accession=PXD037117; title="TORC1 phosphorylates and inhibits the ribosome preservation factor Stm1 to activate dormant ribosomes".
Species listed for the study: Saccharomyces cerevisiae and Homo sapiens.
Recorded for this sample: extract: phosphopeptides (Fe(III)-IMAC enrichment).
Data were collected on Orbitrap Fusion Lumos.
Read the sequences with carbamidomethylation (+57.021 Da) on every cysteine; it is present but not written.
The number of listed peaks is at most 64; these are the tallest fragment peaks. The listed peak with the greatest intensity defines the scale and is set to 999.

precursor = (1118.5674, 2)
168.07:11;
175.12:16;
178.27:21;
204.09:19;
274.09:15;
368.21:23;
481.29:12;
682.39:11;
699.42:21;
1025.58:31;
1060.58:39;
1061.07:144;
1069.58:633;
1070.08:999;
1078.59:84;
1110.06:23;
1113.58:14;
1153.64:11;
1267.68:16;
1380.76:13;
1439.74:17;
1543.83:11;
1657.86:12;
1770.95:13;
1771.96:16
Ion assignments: nothing assigned
What it could be: no reliable match